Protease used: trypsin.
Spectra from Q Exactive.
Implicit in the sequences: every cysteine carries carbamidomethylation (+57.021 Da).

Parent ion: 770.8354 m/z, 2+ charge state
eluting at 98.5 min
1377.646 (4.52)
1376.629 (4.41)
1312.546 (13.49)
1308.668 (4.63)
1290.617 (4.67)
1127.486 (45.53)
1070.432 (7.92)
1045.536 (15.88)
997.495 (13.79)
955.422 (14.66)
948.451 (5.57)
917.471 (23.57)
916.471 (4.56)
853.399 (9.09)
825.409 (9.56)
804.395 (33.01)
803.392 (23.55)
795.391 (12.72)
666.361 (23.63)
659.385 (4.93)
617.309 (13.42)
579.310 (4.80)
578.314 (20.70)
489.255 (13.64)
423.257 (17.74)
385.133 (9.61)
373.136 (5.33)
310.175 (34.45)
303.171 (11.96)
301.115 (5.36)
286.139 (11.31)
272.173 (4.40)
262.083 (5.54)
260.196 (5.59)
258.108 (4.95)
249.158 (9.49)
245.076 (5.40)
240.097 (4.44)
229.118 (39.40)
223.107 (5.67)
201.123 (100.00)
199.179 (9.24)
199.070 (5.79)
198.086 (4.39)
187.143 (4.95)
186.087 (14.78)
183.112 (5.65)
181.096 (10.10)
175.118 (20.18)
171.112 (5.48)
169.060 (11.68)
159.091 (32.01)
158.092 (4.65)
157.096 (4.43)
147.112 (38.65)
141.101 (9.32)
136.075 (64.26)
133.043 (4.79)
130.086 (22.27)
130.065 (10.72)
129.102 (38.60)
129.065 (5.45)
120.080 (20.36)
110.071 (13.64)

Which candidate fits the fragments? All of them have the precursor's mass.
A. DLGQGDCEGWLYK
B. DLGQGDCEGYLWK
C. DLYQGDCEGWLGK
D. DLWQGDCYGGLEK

Choose A, DLGQGDCEGWLYK. Series b and y, matched ions: 10 for A, 8 for B, 3 for C and 3 for D.

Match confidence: 90%
Peak assignments: {"y1": 147.112, "y2": 310.175, "y3": 423.257, "y5": 666.361, "y6": 795.391, "y7": 955.422, "y9": 1127.486, "y11": 1312.546, "b2": 229.118, "b3": 286.139, "y1-H2O": 129.102, "y1-NH3": 130.086, "a2": 201.123, "internal GQ-CO": 158.092, "internal LG": 171.112, "internal GQ": 186.087, "internal QGD": 301.115, "immonium C(cam)": 133.043, "immonium Y": 136.075, "immonium W": 159.091}